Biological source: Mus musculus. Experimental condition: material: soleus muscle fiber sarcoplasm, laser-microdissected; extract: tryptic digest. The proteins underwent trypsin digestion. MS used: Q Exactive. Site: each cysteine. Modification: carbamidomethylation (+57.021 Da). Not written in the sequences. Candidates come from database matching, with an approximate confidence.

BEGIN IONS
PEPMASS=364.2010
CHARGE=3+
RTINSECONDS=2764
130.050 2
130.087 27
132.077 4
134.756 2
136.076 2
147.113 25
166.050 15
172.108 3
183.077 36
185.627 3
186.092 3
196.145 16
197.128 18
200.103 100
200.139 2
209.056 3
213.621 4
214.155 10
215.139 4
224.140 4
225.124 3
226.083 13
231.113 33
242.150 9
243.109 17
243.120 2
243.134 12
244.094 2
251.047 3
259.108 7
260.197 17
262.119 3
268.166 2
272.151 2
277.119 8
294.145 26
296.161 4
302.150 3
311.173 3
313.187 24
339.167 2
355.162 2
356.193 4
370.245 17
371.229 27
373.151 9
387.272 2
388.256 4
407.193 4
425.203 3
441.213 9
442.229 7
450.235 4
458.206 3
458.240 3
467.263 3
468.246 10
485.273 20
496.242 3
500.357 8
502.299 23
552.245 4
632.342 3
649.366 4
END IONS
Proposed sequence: AQLEFNQIK 99%
Modifications: none
Bonds covered: 7 of 8
Marked peaks: 130.087 [y1-NH3], 147.113 [y1], 172.108 [a2], 183.077 [b2-NH3], 200.103 [b2], 214.155 [int. QL-CO], 215.139 [int. LE-CO], 225.124 [int. LE-H2O], 242.150 [int. QL], 243.109 [int. NQ], 243.134 [int. LE], 259.108 [int. EF-H2O], 260.197 [y2], 262.119 [int. FN], 277.119 [int. EF], 296.161 [b3-NH3], 313.187 [b3], 356.193 [int. NQI], 370.245 [y3-H2O], 371.229 [y3-NH3], 388.256 [y3], 425.203 [b4-NH3], 442.229 [b4], 485.273 [y4-NH3], 502.299 [y4], 632.342 [y5-NH3], 649.366 [y5]